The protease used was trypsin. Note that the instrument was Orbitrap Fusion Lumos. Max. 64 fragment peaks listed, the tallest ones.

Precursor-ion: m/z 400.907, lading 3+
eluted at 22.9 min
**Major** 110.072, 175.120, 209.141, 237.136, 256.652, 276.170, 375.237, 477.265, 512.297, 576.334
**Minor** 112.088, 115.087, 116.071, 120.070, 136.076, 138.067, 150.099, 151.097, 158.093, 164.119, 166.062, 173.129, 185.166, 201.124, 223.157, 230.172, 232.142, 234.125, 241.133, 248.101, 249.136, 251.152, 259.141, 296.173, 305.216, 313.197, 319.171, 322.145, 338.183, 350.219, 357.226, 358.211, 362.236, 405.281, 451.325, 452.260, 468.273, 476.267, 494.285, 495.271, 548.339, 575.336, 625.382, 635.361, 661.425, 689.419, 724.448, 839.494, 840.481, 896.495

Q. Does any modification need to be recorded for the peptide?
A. Yes. To report: a TMTpro tag on the N-terminus.

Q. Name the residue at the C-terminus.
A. R = arginine.

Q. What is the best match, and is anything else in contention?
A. [+304.2071]-GDVIHVTR
How sure: 99%
Could also be: none

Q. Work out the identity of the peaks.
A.
175.12: y1
276.17: y2
375.24: y3
512.30: y4
256.65: y4++
625.38: y5
313.20: y5++
724.45: y6
362.24: b1
477.27: b2
576.33: b3
689.42: b4
158.09: y1-NH3
259.14: y2-NH3
357.23: y3-H2O
358.21: y3-NH3
494.29: y4-H2O
495.27: y4-NH3
548.34: a3
661.43: a4
173.13: internal VT-CO
201.12: internal VT
209.14: internal HV-CO
223.16: internal IH-CO
237.14: internal HV
251.15: internal IH
338.18: internal HVT
350.22: internal VIH
110.07: imm H
112.09: imm R-NH3
305.22: tag ion